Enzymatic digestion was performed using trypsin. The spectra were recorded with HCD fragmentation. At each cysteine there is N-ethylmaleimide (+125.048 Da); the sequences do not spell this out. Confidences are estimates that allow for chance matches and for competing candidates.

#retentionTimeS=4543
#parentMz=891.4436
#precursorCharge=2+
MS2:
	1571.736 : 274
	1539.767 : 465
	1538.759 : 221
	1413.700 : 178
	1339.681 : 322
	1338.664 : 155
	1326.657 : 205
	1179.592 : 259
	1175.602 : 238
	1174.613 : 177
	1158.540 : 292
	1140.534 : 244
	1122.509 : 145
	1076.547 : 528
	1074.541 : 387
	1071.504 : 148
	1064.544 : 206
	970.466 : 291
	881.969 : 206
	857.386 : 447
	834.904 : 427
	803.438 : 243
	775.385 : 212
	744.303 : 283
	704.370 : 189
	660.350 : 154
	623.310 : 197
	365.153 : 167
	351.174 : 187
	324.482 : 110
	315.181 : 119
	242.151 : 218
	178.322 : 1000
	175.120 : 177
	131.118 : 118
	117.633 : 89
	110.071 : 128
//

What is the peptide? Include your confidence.
LPASSFDNFVNSVTQR, 0.99

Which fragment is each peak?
[(175.12, "y1"), (704.37, "y6"), (803.44, "y7"), (834.90, "y15 2+"), (1064.54, "y9"), (1179.59, "y10"), (1326.66, "y11"), (1413.70, "y12"), (1571.74, "y14")]